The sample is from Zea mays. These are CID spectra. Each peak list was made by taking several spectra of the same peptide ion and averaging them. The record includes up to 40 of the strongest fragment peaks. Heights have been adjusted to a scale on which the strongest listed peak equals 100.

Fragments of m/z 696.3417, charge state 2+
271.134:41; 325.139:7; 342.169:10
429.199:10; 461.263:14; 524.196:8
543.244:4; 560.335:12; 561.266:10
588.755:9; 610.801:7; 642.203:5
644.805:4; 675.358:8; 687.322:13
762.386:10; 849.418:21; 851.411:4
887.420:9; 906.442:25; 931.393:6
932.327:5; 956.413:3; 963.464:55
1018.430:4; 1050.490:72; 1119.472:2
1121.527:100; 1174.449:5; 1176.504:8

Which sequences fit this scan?
#1 NGVASGGSSDVSVQK 0.99

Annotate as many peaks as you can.
461.263: y4
560.335: y5
675.358: y6
762.386: y7
849.418: y8
906.442: y9
963.464: y10
1050.490: y11
1121.527: y12
561.266: y12++
610.801: y13++
271.134: b3
342.169: b4
429.199: b5
543.244: b7
931.393: b11
1018.430: b12
687.322: prec-H2O++

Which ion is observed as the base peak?
The peak at m/z 1121.527 is y12: the last 12 residues (ASGGSSDVSVQK), charge 1+.

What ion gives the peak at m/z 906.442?
Ion: y9. m/z: 906.442. Corresponds to the last 9 residues (GSSDVSVQK), charge 1+.

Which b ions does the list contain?
b3, b4, b5, b7, b11 and b12.

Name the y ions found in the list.
y4, y5, y6, y7, y8, y9, y10, y11, y12 and y13.